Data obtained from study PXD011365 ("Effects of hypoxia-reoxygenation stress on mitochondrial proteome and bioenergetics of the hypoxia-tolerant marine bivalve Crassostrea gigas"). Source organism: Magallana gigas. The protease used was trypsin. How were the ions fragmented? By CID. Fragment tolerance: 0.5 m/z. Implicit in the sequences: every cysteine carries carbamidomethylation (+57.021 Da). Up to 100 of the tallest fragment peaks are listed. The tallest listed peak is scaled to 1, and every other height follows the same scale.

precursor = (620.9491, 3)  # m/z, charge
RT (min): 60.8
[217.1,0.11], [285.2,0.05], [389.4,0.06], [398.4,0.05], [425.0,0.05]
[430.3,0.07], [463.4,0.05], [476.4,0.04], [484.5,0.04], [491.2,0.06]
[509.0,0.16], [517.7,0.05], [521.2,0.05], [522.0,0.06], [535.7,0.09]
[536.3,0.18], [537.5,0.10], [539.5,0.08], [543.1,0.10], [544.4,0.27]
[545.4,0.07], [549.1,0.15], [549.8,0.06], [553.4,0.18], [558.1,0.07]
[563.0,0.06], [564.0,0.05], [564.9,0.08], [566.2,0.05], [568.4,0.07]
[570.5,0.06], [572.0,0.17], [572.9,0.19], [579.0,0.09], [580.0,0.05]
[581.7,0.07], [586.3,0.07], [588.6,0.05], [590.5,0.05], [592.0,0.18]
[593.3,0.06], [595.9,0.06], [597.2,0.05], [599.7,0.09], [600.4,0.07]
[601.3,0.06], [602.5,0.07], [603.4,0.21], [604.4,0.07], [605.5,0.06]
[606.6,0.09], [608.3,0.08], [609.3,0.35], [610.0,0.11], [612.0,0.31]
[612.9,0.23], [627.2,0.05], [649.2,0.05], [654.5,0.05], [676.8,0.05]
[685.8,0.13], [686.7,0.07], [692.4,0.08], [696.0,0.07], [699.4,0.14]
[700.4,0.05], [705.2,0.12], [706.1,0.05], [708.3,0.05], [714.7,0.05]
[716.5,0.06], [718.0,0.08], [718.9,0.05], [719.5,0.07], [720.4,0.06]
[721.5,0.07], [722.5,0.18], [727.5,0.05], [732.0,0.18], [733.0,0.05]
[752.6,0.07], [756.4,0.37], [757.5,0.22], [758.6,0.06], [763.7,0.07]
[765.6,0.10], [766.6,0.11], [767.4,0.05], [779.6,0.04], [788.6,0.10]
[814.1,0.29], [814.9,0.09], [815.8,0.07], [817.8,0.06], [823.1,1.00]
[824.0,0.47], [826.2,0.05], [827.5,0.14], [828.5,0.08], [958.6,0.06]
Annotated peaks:
389.4	y3 +TIR
536.3	y4 +F
699.4	y5 +Y
756.4	y6 +G
827.5	y7 +A
685.8	y12^2+
823.1	y14^2+ +NC
549.1	y14^3+
592.0	y15^3+ +E
217.1	b2 +SE
491.2	b4 +NC
553.4	b10^2+
544.4	b10-H2O^2+
572.9	b11-H2O^2+
700.4	y5 iso1
757.5	y6 iso1
828.5	y7 iso1
Call: SENCKPCGTAGYFTIR (confidence 99%)
Modified residues: only the fixed ones | Monoisotopic mass: 1859.8295 Da | Intensity explained: 32% | Bonds covered: 8 of 15 | From protein: Signal peptide, CUB and EGF-like domain-containing protein 1 (CGI_10004590, K1PHT2) | Position in protein: 1168-1183 | Organism: Magallana gigas | Observed mass: 1859.825 Da | Residues the ladder does not order: N3-C4, K5-T9, T14-R16